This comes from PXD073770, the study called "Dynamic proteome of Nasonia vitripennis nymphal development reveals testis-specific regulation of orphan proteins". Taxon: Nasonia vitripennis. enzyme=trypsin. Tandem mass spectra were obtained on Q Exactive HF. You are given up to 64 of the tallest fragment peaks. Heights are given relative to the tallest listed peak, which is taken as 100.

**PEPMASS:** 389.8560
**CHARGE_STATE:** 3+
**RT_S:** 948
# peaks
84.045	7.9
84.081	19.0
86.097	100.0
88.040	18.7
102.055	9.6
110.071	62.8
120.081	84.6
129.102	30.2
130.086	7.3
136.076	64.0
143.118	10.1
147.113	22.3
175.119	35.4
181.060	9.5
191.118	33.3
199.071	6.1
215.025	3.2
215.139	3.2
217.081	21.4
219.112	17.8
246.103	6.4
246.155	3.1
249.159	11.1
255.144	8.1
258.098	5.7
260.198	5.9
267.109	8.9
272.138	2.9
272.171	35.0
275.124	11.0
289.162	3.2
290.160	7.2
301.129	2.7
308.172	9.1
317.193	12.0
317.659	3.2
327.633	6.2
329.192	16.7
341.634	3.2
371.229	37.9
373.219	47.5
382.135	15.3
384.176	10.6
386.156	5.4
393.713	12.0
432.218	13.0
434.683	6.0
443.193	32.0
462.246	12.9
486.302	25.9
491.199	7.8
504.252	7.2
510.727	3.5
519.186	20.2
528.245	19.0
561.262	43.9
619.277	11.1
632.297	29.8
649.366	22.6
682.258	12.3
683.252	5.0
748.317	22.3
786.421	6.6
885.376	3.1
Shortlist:
- DEHHYITPR, probability 0.99
Modified residues: none | Calculated monoisotopic mass: 1166.5469 Da | Precursor mass error: -0.6 ppm | Backbone bonds with an ion: 7 of 8 | Measured neutral mass: 1166.546 Da | Order not shown by the fragments: D1-E2
Marked peaks: 84.045 -> immonium E-H2O | 86.097 -> immonium L/I | 88.040 -> a1 | 102.055 -> immonium E | 110.071 -> immonium H | 136.076 -> immonium Y | 175.119 -> y1 | 215.139 -> IT internal | 217.081 -> a2 | 255.144 -> y2-NH3 | 267.109 -> EH internal | 272.171 -> y2 | 275.124 -> HH internal | 301.129 -> HY internal | 341.634 -> b5++ | 373.219 -> y3 | 382.135 -> b3 | 384.176 -> precursor-NH3+++ | 393.713 -> y6++ | 462.246 -> y7++ | 486.302 -> y4 | 649.366 -> y5 | 682.258 -> b5 | 786.421 -> y6
Probably co-isolated: LGIHEDSQNR (3+), giving 289.162 -> y2 | 504.252 -> y4 | 619.277 -> y5 | 748.317 -> y6 | 885.376 -> y7